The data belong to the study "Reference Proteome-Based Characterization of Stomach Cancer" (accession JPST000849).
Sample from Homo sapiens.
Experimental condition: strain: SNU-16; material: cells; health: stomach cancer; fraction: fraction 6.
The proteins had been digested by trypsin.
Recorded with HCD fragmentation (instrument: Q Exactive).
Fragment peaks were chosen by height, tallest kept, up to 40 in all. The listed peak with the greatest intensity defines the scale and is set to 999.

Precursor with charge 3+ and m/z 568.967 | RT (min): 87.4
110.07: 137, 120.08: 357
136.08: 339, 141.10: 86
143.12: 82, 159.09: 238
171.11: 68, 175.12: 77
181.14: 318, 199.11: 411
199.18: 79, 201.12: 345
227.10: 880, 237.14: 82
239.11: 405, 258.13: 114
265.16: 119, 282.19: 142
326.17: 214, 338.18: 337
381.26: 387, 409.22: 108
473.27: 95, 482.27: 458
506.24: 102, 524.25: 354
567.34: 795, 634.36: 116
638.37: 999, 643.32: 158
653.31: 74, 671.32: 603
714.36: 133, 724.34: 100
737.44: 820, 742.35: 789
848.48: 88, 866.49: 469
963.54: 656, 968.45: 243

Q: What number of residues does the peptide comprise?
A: 15 amino acid residues.

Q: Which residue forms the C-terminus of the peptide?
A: Arginine, symbol R.

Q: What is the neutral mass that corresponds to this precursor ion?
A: 1703.879 Da, which is the difference m/z − 1.00728 multiplied by 3.

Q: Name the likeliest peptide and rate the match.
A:
  THVADFAPEVAWVTR(+6.02) | almost certain, 99%

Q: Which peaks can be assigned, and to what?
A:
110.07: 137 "immonium H", 120.08: 357 "immonium F"
136.08: 339 "none", 141.10: 86 "none"
143.12: 82 "int. VA-CO", 159.09: 238 "immonium W"
171.11: 68 "int. VA", 175.12: 77 "none"
181.14: 318 "y1", 199.11: 411 "int. PE-CO"
199.18: 79 "none", 201.12: 345 "int. VT"
227.10: 880 "int. PE", 237.14: 82 "int. HV"
239.11: 405 "b2", 258.13: 114 "int. AW"
265.16: 119 "y2-NH3", 282.19: 142 "y2"
326.17: 214 "int. PEV", 338.18: 337 "b3"
381.26: 387 "y3", 409.22: 108 "b4"
473.27: 95 "y8-H2O++", 482.27: 458 "y8++"
506.24: 102 "b5-H2O", 524.25: 354 "b5"
567.34: 795 "y4", 634.36: 116 "none"
638.37: 999 "y5", 643.32: 158 "none"
653.31: 74 "b6-H2O", 671.32: 603 "b6"
714.36: 133 "a7", 724.34: 100 "b7-H2O"
737.44: 820 "y6", 742.35: 789 "b7"
848.48: 88 "y7-H2O", 866.49: 469 "y7"
963.54: 656 "y8", 968.45: 243 "b9"

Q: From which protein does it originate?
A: Bifunctional glutamate/proline--tRNA ligase (EPRS1, P07814), residues 1092 to 1106.